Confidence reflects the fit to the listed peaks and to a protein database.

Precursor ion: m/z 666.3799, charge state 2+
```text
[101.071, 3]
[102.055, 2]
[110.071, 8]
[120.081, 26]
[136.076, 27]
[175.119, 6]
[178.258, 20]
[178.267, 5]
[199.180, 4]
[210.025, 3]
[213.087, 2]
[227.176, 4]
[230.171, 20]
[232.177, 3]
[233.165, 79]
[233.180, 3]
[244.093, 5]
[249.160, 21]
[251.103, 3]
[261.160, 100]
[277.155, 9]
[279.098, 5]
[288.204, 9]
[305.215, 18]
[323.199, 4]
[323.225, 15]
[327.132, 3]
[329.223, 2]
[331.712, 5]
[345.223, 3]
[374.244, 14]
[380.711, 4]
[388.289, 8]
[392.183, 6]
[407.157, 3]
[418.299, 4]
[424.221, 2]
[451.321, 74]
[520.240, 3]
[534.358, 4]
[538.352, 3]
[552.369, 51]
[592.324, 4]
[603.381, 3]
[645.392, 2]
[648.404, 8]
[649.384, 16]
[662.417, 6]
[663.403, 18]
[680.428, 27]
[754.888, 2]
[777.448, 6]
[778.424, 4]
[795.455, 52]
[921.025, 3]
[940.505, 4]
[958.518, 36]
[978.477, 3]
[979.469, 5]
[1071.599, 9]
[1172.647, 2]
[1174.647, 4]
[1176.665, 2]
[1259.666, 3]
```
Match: FLLYDQTK[TMTpro]
Estimated confidence: 99%
Modifications: a TMTpro tag on K8; Elemental formula: C57[13C]7H99N11[15N]2O17; Mass error: -0.4 ppm; Intensity explained: 76%; Backbone bonds with an ion: 6 of 7; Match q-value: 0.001; Order taken from the database: F1-L2
Fragment annotation: 101.071 Q immonium | 120.081 F immonium | 136.076 Y immonium | 199.180 internal LL-CO | 227.176 internal LL | 233.165 a2 | 244.093 internal DQ | 249.160 internal LY-CO | 251.103 internal YD-CO | 261.160 b2 | 277.155 internal LY | 279.098 internal YD | 305.215 cleaved tag | 374.244 b3 | 392.183 internal LYD | 407.157 internal YDQ | 451.321 y1 | 520.240 internal LYDQ | 534.358 y2-H2O | 552.369 y2 | 662.417 y3-H2O | 663.403 y3-NH3 | 680.428 y3 | 777.448 y4-H2O | 778.424 y4-NH3 | 795.455 y4 | 940.505 y5-H2O | 958.518 y5 | 1071.599 y6

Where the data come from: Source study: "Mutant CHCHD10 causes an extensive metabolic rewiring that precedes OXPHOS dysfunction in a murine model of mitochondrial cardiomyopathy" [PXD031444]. Species sampled: Mus musculus. Digest: trypsin. The instrument was Orbitrap Fusion Lumos, and the fragmentation method was HCD.